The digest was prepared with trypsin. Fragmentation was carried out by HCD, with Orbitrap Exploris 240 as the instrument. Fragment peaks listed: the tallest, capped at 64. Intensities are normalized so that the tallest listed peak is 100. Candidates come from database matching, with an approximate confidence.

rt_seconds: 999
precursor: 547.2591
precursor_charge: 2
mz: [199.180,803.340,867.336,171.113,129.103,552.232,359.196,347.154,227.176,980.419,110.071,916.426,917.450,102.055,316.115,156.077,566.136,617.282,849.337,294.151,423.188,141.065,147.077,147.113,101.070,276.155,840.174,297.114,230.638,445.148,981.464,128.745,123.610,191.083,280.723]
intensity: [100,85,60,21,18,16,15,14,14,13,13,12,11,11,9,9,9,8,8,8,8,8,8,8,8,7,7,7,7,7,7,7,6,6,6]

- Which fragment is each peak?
  147.113 [y1], 276.155 [y2], 423.188 [y3], 552.232 [y4], 867.336 [y7], 980.419 [y8], 227.176 [b2], 129.103 [y1-H2O], 803.340 [y7-CH4SO], 849.337 [y7-H2O], 916.426 [y8-CH4SO], 199.180 [a2], 171.113 [int IG], 316.115 [int GEE], 102.055 [imm E]

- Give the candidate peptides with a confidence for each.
  IIGEEEM[Oxidation]EK
Certainty: almost certain
Other possibilities: none found

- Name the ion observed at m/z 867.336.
  m/z 867.336 is identified as y7, representing the last 7 residues (GEEEMEK), charge 1+.

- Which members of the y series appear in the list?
  y1, y2, y3, y4, y7 and y8.